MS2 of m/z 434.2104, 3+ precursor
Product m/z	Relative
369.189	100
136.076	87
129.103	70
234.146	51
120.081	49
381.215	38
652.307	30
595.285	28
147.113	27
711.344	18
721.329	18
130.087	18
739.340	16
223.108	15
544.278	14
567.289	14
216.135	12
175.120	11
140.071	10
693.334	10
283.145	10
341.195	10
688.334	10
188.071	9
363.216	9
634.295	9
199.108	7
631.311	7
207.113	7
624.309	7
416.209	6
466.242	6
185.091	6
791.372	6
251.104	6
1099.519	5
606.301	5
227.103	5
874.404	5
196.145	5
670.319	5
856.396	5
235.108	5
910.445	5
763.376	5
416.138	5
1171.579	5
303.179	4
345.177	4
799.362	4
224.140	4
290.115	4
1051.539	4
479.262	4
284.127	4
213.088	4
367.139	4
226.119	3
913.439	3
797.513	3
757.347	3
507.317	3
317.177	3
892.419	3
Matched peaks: 147.113 (y1); 234.146 (y2); 381.215 (y3); 544.278 (y4); 631.311 (y5); 688.334 (y6); 1171.579 (y10); 670.319 (b6); 757.347 (b7); 129.103 (y1-H2O); 130.087 (y1-NH3); 216.135 (y2-H2O); 799.362 (y7-H2O); 213.088 (b2-H2O); 369.189 (b3-H2O); 466.242 (b4-H2O); 595.285 (b5-H2O); 652.307 (b6-H2O); 739.340 (b7-H2O); 199.108 (internal PE-CO); 207.113 (internal FS-CO); 223.108 (internal SY-CO); 227.103 (internal PE); 235.108 (internal FS); 251.104 (internal SY); 284.127 (internal PEG); 120.081 (imm. F); 136.076 (imm. Y)
Peptide: ETRPEGSYFSK
Estimated confidence: very strong
Modifications: none
Calculated mass: 1299.6095 Da
Mass error: -0.1 ppm
Intensity explained: 72%
Backbone bonds with an ion: 7 of 10
From protein: PALM2-AKAP2 fusion protein (PALM2AKAP2, Q9Y2D5)
Position in protein: 904-914
Species: Homo sapiens
Precursor neutral mass: 1299.609 Da

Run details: Biological source: Homo sapiens. Protease digestion: not performed. The data come from orbitrap.